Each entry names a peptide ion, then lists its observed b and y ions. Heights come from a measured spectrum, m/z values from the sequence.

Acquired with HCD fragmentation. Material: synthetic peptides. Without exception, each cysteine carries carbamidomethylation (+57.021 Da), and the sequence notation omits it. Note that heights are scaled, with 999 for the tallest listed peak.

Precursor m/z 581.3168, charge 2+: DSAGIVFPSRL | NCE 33
203.066; 110 = b(2)
274.103; 80 = b(3)
288.203; 10 = y(2)
310.182; 10 = y(5)^2
331.125; 769 = b(4)
375.235; 20 = y(3)
444.209; 180 = b(5)
472.288; 500 = y(4)
543.277; 40 = b(6)
619.356; 679 = y(5)
718.425; 999 = y(6)
831.509; 90 = y(7)
888.530; 220 = y(8)
959.567; 40 = y(9)

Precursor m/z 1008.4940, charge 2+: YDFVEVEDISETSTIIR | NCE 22
175.119; 180 = y(1)
426.166; 450 = b(3)
525.234; 260 = b(4)
654.277; 519 = b(5)
690.414; 440 = y(6)
753.345; 290 = b(6)
819.457; 559 = y(7)
882.388; 260 = b(7)
906.489; 979 = y(8)
997.415; 350 = b(8)
1019.573; 330 = y(9)
1110.499; 280 = b(9)
1134.600; 779 = y(10)
1197.531; 310 = b(10)
1263.643; 999 = y(11)
1362.711; 589 = y(12)
1491.754; 509 = y(13)

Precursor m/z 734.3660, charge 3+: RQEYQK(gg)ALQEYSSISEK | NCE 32
147.113; 130 = y(1)
276.155; 60 = y(2)
285.167; 60 = b(2)
363.187; 410 = y(3)
407.203; 10 = y(7)^2
414.210; 260 = b(3)
474.238; 120 = b(6)^2
476.271; 130 = y(4)
509.757; 110 = b(7)^2
535.754; 10 = y(9)^2
563.304; 210 = y(5)
566.299; 60 = b(8)^2
577.273; 310 = b(4)
592.296; 10 = y(10)^2
630.328; 20 = b(9)^2
650.336; 360 = y(6)
694.849; 40 = b(10)^2
705.331; 999 = b(5)
748.883; 20 = y(12)^2
776.381; 20 = b(11)^2
813.399; 430 = y(7)
863.413; 10 = b(13)^2
942.441; 509 = y(8)
947.469; 150 = b(6)
1018.506; 230 = b(7)
1070.500; 340 = y(9)
1131.591; 110 = b(8)
1183.584; 250 = y(10)
1254.621; 110 = y(11)
1259.649; 10 = b(9)
1496.759; 10 = y(12)

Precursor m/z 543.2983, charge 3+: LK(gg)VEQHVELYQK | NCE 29
147.113; 230 = y(1)
275.171; 100 = y(2)
356.229; 130 = b(2)
425.233; 300 = b(6)^2
438.235; 120 = y(3)
455.298; 80 = b(3)
458.748; 130 = y(7)^2
474.767; 80 = b(7)^2
522.777; 80 = y(8)^2
539.288; 310 = b(8)^2
551.319; 120 = y(4)
584.340; 70 = b(4)
587.299; 140 = y(9)^2
595.830; 320 = b(9)^2
636.833; 999 = y(10)^2
677.362; 140 = b(10)^2
680.361; 370 = y(5)
712.399; 130 = b(5)
741.391; 70 = b(11)^2
757.902; 450 = y(11)^2
779.430; 280 = y(6)
849.458; 60 = b(6)
916.489; 120 = y(7)
948.526; 20 = b(7)
1044.547; 30 = y(8)
1077.569; 50 = b(8)
1173.590; 30 = y(9)
1190.653; 30 = b(9)
1353.716; 20 = b(10)

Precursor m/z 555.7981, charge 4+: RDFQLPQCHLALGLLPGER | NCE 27
175.119; 30 = y(1)
229.622; 390 = y(4)^2
286.164; 30 = y(5)^2
361.183; 80 = y(3)
458.236; 999 = y(4)
512.930; 10 = b(13)^3
547.262; 60 = b(4)
571.320; 70 = y(5)
591.777; 50 = b(9)^2
648.319; 140 = b(10)^2
660.346; 60 = b(5)
683.838; 230 = b(11)^2
740.380; 140 = b(12)^2
768.891; 979 = b(13)^2
780.919; 60 = y(14)^2
825.433; 639 = b(14)^2
881.975; 80 = b(15)^2

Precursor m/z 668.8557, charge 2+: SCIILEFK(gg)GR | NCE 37
175.119; 140 = y(1)
232.140; 70 = y(2)
248.070; 989 = b(2)
361.154; 370 = b(3)
474.278; 30 = y(3)
621.347; 330 = y(4)
750.389; 519 = y(5)
863.473; 999 = y(6)
976.557; 809 = y(7)
1089.641; 340 = y(8)

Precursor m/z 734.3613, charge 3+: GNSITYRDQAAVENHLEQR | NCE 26
303.178; 400 = y(2)
398.707; 200 = y(6)^2
682.363; 200 = y(5)
796.406; 400 = y(6)
828.890; 200 = b(15)^2
915.448; 999 = y(15)^2
925.449; 400 = y(7)
949.953; 400 = b(17)^2
971.990; 200 = y(16)^2
1015.506; 400 = y(17)^2
1024.517; 200 = y(8)
1177.560; 200 = b(11)